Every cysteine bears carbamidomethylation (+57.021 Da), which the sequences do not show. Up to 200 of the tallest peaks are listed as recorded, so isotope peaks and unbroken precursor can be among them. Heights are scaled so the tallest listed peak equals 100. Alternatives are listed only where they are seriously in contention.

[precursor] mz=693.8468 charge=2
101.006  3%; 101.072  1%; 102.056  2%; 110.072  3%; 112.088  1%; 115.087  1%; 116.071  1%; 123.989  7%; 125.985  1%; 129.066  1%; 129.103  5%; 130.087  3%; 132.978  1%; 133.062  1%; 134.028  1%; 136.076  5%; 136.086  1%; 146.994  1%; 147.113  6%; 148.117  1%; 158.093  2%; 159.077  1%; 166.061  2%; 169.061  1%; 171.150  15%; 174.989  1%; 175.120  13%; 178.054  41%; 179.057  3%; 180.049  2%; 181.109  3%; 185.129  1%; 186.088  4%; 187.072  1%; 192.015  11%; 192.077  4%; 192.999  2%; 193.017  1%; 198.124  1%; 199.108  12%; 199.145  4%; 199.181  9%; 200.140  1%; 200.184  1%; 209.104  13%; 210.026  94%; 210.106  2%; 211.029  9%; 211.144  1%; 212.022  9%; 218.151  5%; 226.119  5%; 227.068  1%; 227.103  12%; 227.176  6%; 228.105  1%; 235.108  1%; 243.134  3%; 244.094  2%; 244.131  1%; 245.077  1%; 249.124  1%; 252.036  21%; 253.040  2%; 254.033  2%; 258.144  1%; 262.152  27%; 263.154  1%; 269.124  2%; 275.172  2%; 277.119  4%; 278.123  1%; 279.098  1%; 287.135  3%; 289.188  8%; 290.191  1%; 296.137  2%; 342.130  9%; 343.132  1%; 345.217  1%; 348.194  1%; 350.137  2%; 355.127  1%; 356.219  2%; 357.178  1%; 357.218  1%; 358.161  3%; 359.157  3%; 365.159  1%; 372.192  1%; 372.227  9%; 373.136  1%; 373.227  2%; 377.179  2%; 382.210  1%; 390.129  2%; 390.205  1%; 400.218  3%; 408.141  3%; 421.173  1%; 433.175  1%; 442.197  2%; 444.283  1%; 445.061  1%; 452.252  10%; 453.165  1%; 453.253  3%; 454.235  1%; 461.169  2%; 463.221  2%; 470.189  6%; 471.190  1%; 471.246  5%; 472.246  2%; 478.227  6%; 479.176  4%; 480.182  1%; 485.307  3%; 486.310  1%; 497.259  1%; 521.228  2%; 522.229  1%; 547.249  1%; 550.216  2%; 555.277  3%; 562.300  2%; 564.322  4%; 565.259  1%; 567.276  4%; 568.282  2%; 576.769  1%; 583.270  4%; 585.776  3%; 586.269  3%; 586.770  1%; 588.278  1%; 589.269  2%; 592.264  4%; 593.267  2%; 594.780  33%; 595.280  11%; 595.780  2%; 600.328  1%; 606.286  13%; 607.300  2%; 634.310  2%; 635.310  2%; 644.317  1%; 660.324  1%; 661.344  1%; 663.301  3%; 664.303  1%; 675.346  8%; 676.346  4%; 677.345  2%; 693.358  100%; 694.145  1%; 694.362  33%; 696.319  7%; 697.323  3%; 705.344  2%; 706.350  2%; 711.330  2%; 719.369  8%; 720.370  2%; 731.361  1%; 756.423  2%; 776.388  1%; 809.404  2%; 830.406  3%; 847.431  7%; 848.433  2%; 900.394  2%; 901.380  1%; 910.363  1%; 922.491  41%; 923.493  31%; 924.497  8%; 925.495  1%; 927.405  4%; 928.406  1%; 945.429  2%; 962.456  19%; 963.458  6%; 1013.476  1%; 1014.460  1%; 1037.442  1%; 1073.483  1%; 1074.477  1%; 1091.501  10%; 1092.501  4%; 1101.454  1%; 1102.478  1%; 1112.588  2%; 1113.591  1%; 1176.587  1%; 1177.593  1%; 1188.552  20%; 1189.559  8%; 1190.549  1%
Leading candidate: VVPEDQLQTDSR
How sure: near certain
Close rivals: nothing close
Share of listed intensity explained: 26%; Bonds covered: 11 of 11; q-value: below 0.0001; Source protein: Plasma membrane ATPase (FUG_LOCUS580709, A0A4E9ERX9); Order taken from the database: none
Interpreted peaks: y1 (175.120); y2 (262.152); y3 (377.179); y4 (478.227); y5 (606.286); y6 (719.369); y7 (847.431); y8 (962.456); y9 (1091.501); y10 (1188.552); y10^2+ (594.780); y11^2+ (644.317); b2 (199.145); y1-NH3 (158.093); y5-H2O (588.278); y7-NH3 (830.406); y8-NH3 (945.429); y9-H2O (1073.483); y9-NH3 (1074.477); y10-H2O^2+ (585.776); y10-NH3^2+ (586.269); y11-H2O^2+ (635.310); a2 (171.150); int(PED) (342.130); int(EDQ-H2O) (355.127); int(DQL) (357.178); int(EDQ) (373.136); int(PEDQ) (470.189); int(PEDQL) (583.270); int(PEDQLQ) (711.330); Q immonium (101.072); E immonium (102.056); R-NH3 immonium (112.088); y2 13C (263.154); int(PED) 13C (343.132); int(PEDQ) 13C (471.190); y10-NH3^2+ 13C (586.770); y10^2+ 13C (595.280); y10^2+ 13C2 (595.780); y6 13C (720.370); y7 13C (848.433); y8 13C (963.458); y9 13C (1092.501); y10 13C (1189.559)

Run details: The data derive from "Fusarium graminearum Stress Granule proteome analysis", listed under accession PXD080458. This sample is of Fusarium graminearum origin. The sample: extract: stress granule-enriched fraction. The peptides result from digestion with trypsin. Source instrument: Q Exactive.